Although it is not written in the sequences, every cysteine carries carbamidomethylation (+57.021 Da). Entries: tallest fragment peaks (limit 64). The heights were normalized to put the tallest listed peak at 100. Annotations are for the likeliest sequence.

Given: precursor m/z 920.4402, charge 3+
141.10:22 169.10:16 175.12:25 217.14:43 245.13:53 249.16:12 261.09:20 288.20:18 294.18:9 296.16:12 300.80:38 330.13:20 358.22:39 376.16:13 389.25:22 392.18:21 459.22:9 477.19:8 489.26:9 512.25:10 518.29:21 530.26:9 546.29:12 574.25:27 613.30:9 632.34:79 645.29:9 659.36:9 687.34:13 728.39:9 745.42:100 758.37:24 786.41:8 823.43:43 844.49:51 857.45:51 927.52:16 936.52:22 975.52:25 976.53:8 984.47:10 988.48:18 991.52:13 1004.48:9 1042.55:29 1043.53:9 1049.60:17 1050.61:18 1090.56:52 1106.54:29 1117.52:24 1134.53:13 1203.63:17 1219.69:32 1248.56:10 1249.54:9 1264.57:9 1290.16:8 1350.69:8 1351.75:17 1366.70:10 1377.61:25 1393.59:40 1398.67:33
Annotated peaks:
* 175.12 = y(1)+ +R
* 288.20 = y(2)+ +L
* 389.25 = y(3)+ +T
* 518.29 = y(4)+ +E
* 632.34 = y(5)+ +N
* 745.42 = y(6)+ +L
* 844.49 = y(7)+ +V
* 975.52 = y(8)+ +M
* 1090.56 = y(9)+ +D
* 1203.63 = y(10)+ +L
* 1366.70 = y(11)+ +Y
* 169.10 = b(2)+ +AP
* 530.26 = b(5)+ +PTY
* 645.29 = b(6)+ +D
* 758.37 = b(7)+ +I
* 857.45 = b(8)+ +V
* 988.48 = b(9)+ +M
* 1117.52 = b(10)+ +E
* 1264.57 = b(11)+ +M(+15.99)
* 1393.59 = b(12)+ +E
* 728.39 = y(6)-NH3+
* 1106.54 = y(18)-H2O++
* 512.25 = b(5)-H2O+
* 141.10 = a(2)+
* 261.09 = int ME
* 296.16 = int PPT
* 392.18 = int YDI
* 459.22 = int PPTY
* 574.25 = int PPTYD
* 687.34 = int PPTYDI
Best candidate: APPTYDIVMEM(+15.99)EYLDMVLNETLR (prob. 0.95)
PTMs: oxidation on M11
Molecular formula: C121H191N27O40S3
Monoisotopic mass: 2758.2904 Da
Mass error: +3.0 ppm
Share of listed intensity explained: 56%
Cleavages seen: 19 of 22
Protein match: Cytochrome P450 3A2 (Cyp3a2, P05183)
Location: 344-366
Species: Rattus norvegicus
Precursor neutral mass: 2758.299 Da
Stretches of unproven order: A1-P2, P3-Y5

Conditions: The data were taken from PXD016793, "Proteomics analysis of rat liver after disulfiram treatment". The sample was prepared from Rattus norvegicus. The protease used was trypsin. Which instrument and fragmentation? Q Exactive and HCD.